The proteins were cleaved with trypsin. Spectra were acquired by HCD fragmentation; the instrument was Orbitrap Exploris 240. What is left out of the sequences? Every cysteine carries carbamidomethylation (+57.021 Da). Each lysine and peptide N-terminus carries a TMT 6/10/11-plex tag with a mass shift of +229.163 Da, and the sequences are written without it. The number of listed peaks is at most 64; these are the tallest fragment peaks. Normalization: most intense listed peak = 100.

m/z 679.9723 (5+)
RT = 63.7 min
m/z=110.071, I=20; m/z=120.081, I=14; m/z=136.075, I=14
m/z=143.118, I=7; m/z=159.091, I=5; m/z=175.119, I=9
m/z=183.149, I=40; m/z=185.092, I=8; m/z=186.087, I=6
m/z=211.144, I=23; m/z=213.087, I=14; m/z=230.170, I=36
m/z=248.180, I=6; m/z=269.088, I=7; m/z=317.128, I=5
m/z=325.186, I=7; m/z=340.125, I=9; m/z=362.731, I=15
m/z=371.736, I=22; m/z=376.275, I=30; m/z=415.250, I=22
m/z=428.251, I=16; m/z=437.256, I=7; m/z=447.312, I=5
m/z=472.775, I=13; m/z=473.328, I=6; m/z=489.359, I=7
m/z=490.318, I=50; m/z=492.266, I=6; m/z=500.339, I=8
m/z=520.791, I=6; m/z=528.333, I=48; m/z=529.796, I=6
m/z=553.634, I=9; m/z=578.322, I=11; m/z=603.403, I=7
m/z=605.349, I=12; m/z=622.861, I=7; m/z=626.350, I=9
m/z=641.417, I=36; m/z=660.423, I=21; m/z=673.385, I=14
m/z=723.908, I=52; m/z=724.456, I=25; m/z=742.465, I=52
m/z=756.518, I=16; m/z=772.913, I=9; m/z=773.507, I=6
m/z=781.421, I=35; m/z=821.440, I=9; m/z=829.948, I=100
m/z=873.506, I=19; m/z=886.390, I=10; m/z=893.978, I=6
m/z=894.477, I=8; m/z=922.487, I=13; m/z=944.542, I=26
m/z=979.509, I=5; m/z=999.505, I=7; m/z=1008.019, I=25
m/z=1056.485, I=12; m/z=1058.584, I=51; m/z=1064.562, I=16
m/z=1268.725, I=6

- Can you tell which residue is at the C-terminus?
  Lysine, written K.

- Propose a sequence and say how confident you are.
  1. GQILTMANPIIGNGGAPDTTARDELGLNK (prob. 99%)

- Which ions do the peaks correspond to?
  376.275 is y1 | 490.318 is y2 | 603.403 is y3 | 660.423 is y4 | 773.507 is y5 | 622.861 is y9(2+) | 673.385 is y10(2+) | 723.908 is y11(2+) | 781.421 is y12(2+) | 829.948 is y13(2+) | 553.634 is y13(3+) | 893.978 is y15(2+) | 922.487 is y16(2+) | 979.509 is y17(2+) | 1008.019 is y18(2+) | 1064.562 is y19(2+) | 415.250 is b2 | 528.333 is b3 | 641.417 is b4 | 742.465 is b5 | 873.506 is b6 | 944.542 is b7 | 1058.584 is b8 | 1268.725 is b10 | 772.913 is y12-NH3(2+) | 821.440 is y13-NH3(2+) | 999.505 is y18-NH3(2+) | 724.456 is b5-H2O | 500.339 is a3 | 183.149 is PI-CO internal | 185.092 is PD-CO internal | 186.087 is AN internal | 211.144 is PI internal | 213.087 is PD internal | 317.128 is MAN internal | 325.186 is NPI internal | 230.170 is whole tag | 894.477 is y15(2+) M+1

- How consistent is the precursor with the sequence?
  -1.0 ppm, based on a calculated m/z of 679.9730.

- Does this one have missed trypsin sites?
  Yes: after R22 (1 in all).

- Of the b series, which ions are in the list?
  b2, b3, b4, b5, b6, b7, b8 and b10.